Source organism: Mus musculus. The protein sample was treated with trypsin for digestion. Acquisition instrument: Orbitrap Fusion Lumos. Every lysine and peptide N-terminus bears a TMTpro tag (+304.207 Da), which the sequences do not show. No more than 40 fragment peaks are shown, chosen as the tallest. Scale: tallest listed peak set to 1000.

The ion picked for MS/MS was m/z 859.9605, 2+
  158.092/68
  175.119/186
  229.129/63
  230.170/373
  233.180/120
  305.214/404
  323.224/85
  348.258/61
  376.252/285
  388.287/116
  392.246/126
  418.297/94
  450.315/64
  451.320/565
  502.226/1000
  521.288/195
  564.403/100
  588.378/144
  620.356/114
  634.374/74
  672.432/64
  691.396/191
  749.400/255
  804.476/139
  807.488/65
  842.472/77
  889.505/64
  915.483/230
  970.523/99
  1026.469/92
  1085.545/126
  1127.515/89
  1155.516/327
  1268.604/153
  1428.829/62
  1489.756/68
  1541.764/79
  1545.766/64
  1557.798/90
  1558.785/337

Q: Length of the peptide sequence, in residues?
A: A total of 9 residues.

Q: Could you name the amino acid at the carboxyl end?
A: K, that is, lysine.

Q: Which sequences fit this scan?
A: SEIDM(diox)NEIK
Confidence: 0.90
Other contenders: none in contention

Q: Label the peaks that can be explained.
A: 305.214 -> cleaved tag | 392.246 -> b1 | 451.320 -> y1 | 521.288 -> b2 | 564.403 -> y2 | 634.374 -> b3 | 749.400 -> b4 | 807.488 -> y4 | 970.523 -> y5 | 1026.469 -> b6 | 1085.545 -> y6 | 1127.515 -> a7 | 1155.516 -> b7 | 1268.604 -> b8